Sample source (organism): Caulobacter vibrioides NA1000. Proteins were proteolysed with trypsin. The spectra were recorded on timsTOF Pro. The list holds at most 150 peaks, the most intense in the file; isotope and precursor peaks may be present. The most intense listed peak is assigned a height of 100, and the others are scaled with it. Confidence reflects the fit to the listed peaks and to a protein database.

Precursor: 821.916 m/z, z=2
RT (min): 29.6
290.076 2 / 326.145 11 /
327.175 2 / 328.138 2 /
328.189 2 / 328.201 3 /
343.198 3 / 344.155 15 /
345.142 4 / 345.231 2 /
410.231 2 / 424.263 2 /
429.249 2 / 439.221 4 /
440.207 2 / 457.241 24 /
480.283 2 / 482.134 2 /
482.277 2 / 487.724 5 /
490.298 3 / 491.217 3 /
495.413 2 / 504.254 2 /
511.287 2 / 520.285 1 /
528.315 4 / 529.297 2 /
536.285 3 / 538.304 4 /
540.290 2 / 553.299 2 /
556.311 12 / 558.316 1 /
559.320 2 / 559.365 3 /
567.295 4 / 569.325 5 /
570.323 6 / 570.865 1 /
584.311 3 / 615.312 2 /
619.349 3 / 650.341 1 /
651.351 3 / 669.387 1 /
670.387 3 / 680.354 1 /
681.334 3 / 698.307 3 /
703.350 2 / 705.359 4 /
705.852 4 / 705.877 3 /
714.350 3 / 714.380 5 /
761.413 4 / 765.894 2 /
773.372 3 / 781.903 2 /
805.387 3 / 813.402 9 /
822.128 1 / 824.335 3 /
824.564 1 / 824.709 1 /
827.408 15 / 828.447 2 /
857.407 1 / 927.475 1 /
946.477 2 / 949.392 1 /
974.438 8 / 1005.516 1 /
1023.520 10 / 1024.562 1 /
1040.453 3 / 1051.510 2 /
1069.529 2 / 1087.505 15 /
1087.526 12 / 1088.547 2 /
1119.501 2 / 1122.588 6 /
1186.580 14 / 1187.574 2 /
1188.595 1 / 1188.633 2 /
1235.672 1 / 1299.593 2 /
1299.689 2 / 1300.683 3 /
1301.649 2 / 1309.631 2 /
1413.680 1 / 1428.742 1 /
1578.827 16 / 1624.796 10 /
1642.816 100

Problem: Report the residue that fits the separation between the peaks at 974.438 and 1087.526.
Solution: A gap of 113.088 fits leucine or isoleucine (L/I), residue mass 113.084.

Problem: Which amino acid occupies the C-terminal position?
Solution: Arginine [R].

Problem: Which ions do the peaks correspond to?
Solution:
326.145	b3-18
328.201	y3-17
343.198	int TQL
344.155	b3
345.231	y3
429.249	a4
440.207	b4-17
457.241	b4
482.277	y4
487.724	y8^2
528.315	a5
538.304	b5-18
556.311	b5
569.325	y5
650.341	y11^2
669.387	b6
680.354	y6-18
681.334	y6-17
705.359	y12-18^2
705.852	y12-17^2
714.380	y12^2
813.402	precursor-17^2
827.408	y7
927.475	b8-18
974.438	y8
1023.520	y9-64
1069.529	y9-18
1087.526	y9
1122.588	y10-64
1186.580	y10
1187.574	y10+i
1235.672	y11-64
1299.689	y11
1300.683	y11+i

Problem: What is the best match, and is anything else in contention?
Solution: {"NTQLVLM[Oxidation]EESHLGR": "99%"}

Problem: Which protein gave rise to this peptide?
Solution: Methylmalonyl-CoA mutase beta subunit (CCNA_02458, A0A0H3C946), residues 349 to 362.

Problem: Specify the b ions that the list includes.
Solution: b3, b4, b5 and b6.

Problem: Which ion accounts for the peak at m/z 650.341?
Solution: Assignment for m/z 650.341: y11^2, i.e. the last 11 residues (LVLMEESHLGR), charge 2+.